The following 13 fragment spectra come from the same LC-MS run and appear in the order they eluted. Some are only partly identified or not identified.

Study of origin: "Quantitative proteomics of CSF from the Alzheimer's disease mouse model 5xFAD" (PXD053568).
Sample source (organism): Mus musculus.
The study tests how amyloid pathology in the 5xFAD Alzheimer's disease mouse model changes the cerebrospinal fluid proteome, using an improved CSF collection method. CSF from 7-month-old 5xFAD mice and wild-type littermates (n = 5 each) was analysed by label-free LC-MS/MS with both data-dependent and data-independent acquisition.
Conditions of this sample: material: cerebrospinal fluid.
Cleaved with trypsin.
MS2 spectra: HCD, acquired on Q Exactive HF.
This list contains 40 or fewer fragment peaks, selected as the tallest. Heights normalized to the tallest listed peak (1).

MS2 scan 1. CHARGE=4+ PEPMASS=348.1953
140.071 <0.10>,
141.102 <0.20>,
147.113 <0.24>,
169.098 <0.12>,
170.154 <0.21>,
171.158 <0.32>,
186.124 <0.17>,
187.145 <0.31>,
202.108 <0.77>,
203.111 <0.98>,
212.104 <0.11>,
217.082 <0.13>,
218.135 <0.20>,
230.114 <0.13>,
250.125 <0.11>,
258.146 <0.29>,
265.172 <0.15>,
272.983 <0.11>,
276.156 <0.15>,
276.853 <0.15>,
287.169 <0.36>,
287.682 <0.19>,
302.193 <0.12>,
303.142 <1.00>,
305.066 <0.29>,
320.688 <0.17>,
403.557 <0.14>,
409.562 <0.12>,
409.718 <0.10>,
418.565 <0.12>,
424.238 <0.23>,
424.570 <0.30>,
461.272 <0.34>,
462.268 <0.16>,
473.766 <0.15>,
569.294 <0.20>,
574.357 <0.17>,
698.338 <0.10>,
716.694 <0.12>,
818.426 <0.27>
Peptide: TQTLKDELK(cam)EK 0.75; or something else 0.25
Assigned peaks: 147.11 y(1); 212.10 b(2)-H2O; 230.11 b(2); 258.15 y(2)-H2O; 276.16 y(2); 287.68 y(4)^2+; 409.72 y(6)^2+; 461.27 y(3); 473.77 y(7)^2+; 574.36 y(4); 818.43 y(6)

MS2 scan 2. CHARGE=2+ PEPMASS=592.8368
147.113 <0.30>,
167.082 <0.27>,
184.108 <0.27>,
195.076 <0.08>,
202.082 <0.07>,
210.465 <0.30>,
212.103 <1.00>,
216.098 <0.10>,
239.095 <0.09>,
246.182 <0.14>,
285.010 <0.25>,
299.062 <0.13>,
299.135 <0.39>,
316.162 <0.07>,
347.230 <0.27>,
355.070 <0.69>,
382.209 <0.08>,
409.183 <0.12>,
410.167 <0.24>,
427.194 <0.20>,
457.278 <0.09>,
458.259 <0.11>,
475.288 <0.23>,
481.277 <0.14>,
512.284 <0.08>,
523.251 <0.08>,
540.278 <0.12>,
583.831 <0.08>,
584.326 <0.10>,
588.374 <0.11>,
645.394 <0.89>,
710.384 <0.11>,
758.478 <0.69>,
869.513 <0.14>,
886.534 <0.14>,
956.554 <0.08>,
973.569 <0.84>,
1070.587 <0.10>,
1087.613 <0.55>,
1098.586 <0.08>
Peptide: PNSQLGIQTVK 0.99
Taxon: Mus musculus
Assigned peaks: 147.11 y(1); 184.11 a(2); 195.08 b(2)-NH3; 202.08 internal NS; 212.10 b(2); 216.10 internal SQ; 246.18 y(2); 299.14 b(3); 347.23 y(3); 409.18 b(4)-H2O; 410.17 b(4)-NH3; 427.19 b(4); 457.28 y(4)-H2O; 458.26 y(4)-NH3; 475.29 y(4); 512.28 a(5); 523.25 b(5)-NH3; 540.28 b(5); 583.83 p-H2O^2+; 584.33 p-NH3^2+; 588.37 y(5); 645.39 y(6); 710.38 b(7); 758.48 y(7); 869.51 y(8)-NH3; 886.53 y(8); 973.57 y(9); 1070.59 y(10)-NH3; 1087.61 y(10)

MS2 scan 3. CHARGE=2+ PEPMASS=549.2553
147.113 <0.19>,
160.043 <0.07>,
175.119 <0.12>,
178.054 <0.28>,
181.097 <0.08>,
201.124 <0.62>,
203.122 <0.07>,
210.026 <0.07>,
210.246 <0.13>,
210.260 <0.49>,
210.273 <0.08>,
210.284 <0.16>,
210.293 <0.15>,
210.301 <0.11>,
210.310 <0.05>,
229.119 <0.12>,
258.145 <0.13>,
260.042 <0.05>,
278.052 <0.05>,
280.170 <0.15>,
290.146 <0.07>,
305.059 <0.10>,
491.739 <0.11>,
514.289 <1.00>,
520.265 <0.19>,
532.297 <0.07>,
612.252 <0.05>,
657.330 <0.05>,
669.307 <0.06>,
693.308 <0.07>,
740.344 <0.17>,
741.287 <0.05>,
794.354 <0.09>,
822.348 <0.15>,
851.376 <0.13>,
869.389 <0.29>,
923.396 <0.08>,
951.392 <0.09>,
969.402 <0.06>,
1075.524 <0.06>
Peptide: DLEALEEEK with a sodium ion in place of a proton (+21.982 Da) (unlocalised) 0.90
Taxon: Mus musculus
Assigned peaks: 147.11 y(1); 201.12 a(2); 229.12 b(2); 258.15 y(2)-H2O; 491.74 y(8)^2+; 669.31 y(5); 693.31 b(6); 740.34 y(6); 794.35 a(7); 822.35 b(7); 851.38 y(7)-H2O; 869.39 y(7); 923.40 a(8); 951.39 b(8)

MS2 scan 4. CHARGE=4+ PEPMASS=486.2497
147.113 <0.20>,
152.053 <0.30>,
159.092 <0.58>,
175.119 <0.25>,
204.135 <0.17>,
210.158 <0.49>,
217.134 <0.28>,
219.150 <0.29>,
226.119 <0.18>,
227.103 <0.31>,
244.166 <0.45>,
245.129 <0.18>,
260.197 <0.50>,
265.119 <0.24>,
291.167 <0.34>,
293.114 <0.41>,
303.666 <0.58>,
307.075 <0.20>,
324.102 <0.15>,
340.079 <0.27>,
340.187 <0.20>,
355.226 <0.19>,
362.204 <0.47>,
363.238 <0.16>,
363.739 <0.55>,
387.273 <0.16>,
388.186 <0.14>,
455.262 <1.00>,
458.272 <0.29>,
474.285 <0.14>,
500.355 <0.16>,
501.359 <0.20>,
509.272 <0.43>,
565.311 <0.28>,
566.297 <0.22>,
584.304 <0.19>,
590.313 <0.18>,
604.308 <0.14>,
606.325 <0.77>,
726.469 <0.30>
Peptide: (cam)-VFKKTSEGSWEPFASGK 0.25; or VFK(cam)KTSEGSWEPFASGK 0.05; or VFKK(cam)TSEGSWEPFASGK 0.05; or something else 0.65
The site of the modification is ambiguous.
Assigned peaks under the best match: 147.11 y(1); 159.09 immonium W; 204.14 y(2); 291.17 y(3); 303.67 y(6)^2+; 362.20 y(4); 509.27 y(5); 604.31 b(10)^2+; 606.33 y(6)

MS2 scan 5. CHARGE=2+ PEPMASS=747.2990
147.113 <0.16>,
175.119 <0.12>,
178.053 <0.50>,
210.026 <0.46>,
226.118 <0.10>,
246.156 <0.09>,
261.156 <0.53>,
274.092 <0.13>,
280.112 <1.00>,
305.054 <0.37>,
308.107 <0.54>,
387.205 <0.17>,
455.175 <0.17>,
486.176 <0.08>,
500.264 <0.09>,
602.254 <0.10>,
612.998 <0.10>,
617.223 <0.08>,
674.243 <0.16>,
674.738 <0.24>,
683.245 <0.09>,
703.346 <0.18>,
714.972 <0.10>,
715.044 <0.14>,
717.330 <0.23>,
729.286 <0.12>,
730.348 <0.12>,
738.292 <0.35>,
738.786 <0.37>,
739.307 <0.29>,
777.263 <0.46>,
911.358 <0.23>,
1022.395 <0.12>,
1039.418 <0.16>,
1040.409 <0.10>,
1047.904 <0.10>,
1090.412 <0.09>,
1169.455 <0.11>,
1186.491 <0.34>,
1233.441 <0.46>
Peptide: C(cam)FFQGDHGFDNK plus a sodium ion in place of a proton (+21.982 Da), site not determined 0.90
Taxon: Mus musculus
Assigned peaks: 147.11 y(1); 261.16 y(2); 280.11 a(2); 308.11 b(2); 455.18 b(3); 486.18 b(8)^2+; 617.22 b(10)^2+; 674.24 b(11)^2+; 674.74 b(11)^2+ isotope; 717.33 y(6); 738.29 p-H2O^2+; 738.79 p-NH3^2+; 777.26 b(6); 911.36 y(8); 1022.40 y(9)-NH3; 1039.42 y(9); 1169.46 y(10)-NH3; 1186.49 y(10); 1233.44 b(10)

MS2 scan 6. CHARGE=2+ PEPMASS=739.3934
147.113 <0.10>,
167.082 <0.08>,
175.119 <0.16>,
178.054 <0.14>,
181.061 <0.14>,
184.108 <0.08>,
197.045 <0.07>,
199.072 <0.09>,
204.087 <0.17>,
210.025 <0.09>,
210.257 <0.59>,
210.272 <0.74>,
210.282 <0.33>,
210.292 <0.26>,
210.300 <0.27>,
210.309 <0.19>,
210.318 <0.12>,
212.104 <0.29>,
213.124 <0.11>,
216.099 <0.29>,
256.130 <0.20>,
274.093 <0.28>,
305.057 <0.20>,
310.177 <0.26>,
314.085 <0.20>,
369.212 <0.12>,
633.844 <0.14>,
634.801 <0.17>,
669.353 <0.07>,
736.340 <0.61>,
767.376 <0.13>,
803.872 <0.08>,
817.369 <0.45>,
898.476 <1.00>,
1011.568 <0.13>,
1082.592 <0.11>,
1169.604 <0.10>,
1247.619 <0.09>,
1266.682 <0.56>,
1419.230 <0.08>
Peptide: PNPSALPQLQEQR 0.99
Taxon: Mus musculus
Assigned peaks: 175.12 y(1); 184.11 a(2); 212.10 b(2); 256.13 internal PSA; 369.21 internal PSAL; 633.84 y(11)^2+; 898.48 y(7); 1011.57 y(8); 1082.59 y(9); 1266.68 y(11)

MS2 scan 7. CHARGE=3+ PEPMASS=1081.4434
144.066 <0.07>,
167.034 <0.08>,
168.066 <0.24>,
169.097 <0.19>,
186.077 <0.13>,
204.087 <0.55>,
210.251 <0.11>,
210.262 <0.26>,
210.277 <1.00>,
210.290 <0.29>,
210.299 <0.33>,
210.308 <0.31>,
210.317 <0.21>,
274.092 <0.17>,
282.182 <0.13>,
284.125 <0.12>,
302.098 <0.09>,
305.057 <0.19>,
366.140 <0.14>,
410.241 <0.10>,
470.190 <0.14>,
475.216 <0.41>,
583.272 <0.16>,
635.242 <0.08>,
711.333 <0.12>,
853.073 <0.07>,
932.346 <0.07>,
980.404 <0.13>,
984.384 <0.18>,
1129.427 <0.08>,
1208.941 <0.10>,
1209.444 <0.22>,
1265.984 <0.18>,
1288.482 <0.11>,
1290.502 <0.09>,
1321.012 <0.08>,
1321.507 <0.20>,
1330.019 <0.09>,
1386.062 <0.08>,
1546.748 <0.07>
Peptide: GEDPALQIC(cam)C(cam)QPSC(cam)TPHPVC(cam)C(cam)HC(cam)PGSQS picked at isotope +3 0.80; or GEDPALQIC(cam)C(cam)Q(deam)PSC(cam)TPHPVC(cam)C(cam)HC(cam)PGSQS picked at isotope +2 0.10
Either deamidation, or the instrument picked a heavier isotope.
Taxon: Mus musculus
Assigned peaks under the best match: 302.10 b(3); 470.19 b(5); 475.22 y(5); 583.27 b(6); 635.24 y(6); 711.33 b(7); 932.35 y(8); 984.38 y(17)^2+; 1288.48 y(11)

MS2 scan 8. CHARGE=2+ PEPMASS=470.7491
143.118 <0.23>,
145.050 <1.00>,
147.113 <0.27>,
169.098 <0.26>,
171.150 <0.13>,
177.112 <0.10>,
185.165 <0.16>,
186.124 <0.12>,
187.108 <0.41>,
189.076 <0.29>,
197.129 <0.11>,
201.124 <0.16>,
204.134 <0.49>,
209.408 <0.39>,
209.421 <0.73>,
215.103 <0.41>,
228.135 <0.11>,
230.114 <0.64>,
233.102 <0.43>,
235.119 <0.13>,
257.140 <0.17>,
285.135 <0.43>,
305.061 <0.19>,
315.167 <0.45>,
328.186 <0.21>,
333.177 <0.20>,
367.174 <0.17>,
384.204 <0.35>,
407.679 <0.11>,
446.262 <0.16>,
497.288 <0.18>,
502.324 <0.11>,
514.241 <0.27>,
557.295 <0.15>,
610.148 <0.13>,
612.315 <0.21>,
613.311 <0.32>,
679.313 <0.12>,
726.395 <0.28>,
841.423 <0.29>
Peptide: VDLVFHPN 0.99
Taxon: Mus musculus
Assigned peaks: 187.11 a(2); 215.10 b(2); 230.11 y(2); 328.19 b(3); 367.17 y(3); 384.20 internal VFH; 497.29 internal LVFH; 514.24 y(4); 613.31 y(5); 726.40 y(6); 841.42 y(7)

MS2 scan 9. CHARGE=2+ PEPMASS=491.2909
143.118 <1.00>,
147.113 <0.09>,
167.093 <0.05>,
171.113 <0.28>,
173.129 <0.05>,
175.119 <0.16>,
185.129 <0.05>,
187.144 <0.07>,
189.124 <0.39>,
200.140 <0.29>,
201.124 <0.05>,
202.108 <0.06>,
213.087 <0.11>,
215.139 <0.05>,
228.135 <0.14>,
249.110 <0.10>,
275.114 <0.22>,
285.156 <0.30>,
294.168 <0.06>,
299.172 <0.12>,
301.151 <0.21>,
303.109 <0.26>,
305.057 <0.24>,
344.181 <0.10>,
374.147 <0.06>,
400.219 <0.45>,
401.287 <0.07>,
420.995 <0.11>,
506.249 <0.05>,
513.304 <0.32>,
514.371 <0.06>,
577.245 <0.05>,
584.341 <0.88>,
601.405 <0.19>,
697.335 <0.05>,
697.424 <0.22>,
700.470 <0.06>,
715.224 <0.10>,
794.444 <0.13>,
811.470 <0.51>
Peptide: GINIALVN(-nh3)GK 0.75; or something else 0.25
Assigned peaks: 143.12 a(2); 147.11 y(1); 171.11 b(2); 185.13 internal IA; 200.14 internal IN-CO; 228.14 internal IN; 285.16 b(3); 299.17 internal NIA; 301.15 y(3); 400.22 y(4); 513.30 y(5); 584.34 y(6); 697.42 y(7); 794.44 y(8)-NH3; 811.47 y(8)

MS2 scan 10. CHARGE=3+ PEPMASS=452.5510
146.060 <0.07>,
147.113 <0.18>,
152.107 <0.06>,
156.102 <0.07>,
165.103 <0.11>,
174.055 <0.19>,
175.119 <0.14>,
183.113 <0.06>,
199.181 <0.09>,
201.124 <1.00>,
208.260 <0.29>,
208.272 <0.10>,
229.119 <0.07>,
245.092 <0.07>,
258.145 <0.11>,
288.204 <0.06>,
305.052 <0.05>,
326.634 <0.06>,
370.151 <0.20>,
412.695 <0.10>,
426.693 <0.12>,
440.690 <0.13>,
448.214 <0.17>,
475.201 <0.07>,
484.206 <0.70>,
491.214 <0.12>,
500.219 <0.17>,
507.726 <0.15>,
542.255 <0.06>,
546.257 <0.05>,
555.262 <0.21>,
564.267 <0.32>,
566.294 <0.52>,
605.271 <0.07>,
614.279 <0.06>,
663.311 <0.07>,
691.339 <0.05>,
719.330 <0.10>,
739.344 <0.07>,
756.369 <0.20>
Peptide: DILTSNGIDIEK plus a calcium ion in place of two protons (+37.947 Da), site not determined 0.35; or something else 0.65
Assigned peaks: 147.11 y(1); 201.12 a(2); 229.12 b(2); 258.15 y(2)-H2O; 507.73 y(9)^2+; 555.26 y(10)-H2O^2+; 564.27 y(10)^2+

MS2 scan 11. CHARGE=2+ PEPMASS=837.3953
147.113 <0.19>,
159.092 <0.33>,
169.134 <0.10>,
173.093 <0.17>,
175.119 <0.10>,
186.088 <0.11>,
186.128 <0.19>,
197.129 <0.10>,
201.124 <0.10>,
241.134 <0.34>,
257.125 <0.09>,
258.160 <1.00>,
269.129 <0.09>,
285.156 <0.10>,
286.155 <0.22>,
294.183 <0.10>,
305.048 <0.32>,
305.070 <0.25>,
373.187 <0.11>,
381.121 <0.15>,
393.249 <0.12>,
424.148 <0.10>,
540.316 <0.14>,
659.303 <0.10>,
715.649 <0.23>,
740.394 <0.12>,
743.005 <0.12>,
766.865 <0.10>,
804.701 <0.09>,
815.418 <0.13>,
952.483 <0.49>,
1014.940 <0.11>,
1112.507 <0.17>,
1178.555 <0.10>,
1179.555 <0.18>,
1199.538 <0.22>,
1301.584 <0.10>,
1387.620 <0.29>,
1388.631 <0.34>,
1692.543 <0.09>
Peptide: WVSTSC(cam)PDAEFVFK picked at isotope +1 0.99
Taxon: Mus musculus
Assigned peaks: 147.11 y(1); 159.09 immonium W; 258.16 a(2); 286.16 b(2); 294.18 y(2); 373.19 b(3); 393.25 y(3); 540.32 y(4); 659.30 internal PDAEFV; 740.39 y(6); 952.48 y(8); 1112.51 y(9); 1199.54 y(10); 1387.62 y(12); 1388.63 y(12) isotope

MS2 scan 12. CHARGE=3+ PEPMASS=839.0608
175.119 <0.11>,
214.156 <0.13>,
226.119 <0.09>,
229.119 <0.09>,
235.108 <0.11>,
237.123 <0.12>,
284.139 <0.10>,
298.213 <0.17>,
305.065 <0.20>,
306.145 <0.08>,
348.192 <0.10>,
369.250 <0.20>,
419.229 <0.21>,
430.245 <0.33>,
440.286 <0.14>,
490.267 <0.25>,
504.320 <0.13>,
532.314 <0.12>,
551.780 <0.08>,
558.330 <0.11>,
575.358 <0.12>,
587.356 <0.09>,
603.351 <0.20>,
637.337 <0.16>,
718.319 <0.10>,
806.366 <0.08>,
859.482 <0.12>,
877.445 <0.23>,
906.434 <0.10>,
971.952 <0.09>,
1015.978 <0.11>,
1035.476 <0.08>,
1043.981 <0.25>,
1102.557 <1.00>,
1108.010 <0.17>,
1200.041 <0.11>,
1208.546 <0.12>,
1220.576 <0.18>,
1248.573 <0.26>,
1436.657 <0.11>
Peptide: VSNGAGSMSVSLVADENPFAQGALR, carrying a potassium ion in place of a proton (+37.956 Da) at an undetermined site 0.40; or something else 0.60
Assigned peaks: 175.12 y(1); 430.25 y(8)^2+; 551.78 y(10)^2+; 859.48 y(8); 906.43 y(17)^2+; 971.95 y(18)^2+; 1035.48 y(20)-NH3^2+; 1043.98 y(20)^2+; 1102.56 y(10); 1108.01 y(22)^2+; 1200.04 y(24)-NH3^2+; 1208.55 y(24)^2+

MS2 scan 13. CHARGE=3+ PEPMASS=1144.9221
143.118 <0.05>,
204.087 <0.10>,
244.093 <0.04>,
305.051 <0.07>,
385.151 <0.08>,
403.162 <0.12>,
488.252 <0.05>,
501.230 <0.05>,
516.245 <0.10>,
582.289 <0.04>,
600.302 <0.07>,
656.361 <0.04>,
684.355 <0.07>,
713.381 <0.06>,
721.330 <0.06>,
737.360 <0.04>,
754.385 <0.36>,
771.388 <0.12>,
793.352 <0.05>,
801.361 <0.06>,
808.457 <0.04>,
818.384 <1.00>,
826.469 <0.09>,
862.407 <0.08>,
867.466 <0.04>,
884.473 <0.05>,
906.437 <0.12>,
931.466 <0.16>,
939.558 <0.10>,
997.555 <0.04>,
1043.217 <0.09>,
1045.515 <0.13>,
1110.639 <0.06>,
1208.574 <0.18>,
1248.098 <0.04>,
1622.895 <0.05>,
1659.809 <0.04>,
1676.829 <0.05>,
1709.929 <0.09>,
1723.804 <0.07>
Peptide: AVDQSVLLLKPESELSPSW(diox)IYNLPGM(ox)QQNK 0.35; or something else 0.65
Assigned peaks: 143.12 a(2); 244.09 internal DQ; 385.15 internal PSW(diox)-H2O; 403.16 internal PSW(diox); 488.25 internal YNLP; 501.23 b(5); 516.25 internal PSW(diox)I; 582.29 b(6)-H2O; 600.30 b(6); 713.38 b(7); 721.33 y(6); 754.39 y(7)-CH4SO; 793.35 internal PSW(diox)IYN; 801.36 y(7)-NH3; 808.46 b(8)-H2O; 818.38 y(7); 826.47 b(8); 862.41 y(14)^2+; 867.47 y(8)-CH4SO; 931.47 y(8); 939.56 b(9); 1045.52 y(9); 1208.57 y(10); 1622.90 b(15); 1659.81 y(14)-CH4SO; 1709.93 b(16); 1723.80 y(14)